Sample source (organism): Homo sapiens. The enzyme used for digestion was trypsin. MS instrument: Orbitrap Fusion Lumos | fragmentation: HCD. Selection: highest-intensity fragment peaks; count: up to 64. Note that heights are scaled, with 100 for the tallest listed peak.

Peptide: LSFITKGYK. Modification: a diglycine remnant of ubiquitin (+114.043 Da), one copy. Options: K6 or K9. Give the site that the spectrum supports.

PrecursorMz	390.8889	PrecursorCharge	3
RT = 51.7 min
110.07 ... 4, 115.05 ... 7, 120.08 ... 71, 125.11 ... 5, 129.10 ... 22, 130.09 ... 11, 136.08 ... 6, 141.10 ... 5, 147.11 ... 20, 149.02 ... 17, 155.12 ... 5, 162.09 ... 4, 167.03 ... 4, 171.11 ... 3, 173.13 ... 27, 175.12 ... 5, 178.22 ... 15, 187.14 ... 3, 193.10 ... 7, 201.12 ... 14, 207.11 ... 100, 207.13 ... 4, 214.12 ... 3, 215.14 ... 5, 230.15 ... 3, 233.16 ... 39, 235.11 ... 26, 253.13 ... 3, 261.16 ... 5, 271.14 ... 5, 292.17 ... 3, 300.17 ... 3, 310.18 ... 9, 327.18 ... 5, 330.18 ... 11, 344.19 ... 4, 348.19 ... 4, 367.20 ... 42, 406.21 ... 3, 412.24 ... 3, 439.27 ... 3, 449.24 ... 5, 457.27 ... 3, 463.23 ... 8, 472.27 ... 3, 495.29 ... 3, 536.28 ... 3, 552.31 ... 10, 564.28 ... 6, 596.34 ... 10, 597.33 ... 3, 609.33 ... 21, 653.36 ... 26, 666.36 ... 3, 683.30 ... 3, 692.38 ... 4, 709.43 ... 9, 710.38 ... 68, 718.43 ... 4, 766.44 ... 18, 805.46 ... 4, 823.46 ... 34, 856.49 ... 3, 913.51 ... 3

K6 carries the modification: LSFITK(+114.04)GYK. There is a fit between y1+ at 147.11, y2+ at 310.18 and y3+ at 367.20 and K6, and none between y1+ at 147.11, y2+ at 310.18 and y3+ at 367.20 and K9.

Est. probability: 99%
What each peak is: 207.11 -> internal SF-CO, 120.08 -> imm(F), 710.38 -> y5+, 367.20 -> y3+, 233.16 -> internal FI-CO, 823.46 -> y6+, 173.13 -> a2+, 235.11 -> internal SF, 129.10 -> y1-H2O+, 609.33 -> y4+, 147.11 -> y1+, 201.12 -> b2+, 330.18 -> b3-H2O+, 130.09 -> y1-NH3+, 310.18 -> y2+, 463.23 -> internal K(+114.04)GY, 136.08 -> imm(Y), 261.16 -> internal FI, 215.14 -> internal IT, 692.38 -> y5-H2O+, 344.19 -> internal TK(+114.04), 805.46 -> y6-H2O+, 348.19 -> b3+, 457.27 -> internal ITK(+114.04), 300.17 -> internal K(+114.04)G, 439.27 -> internal ITK(+114.04)-H2O, 412.24 -> y6++, 187.14 -> internal IT-CO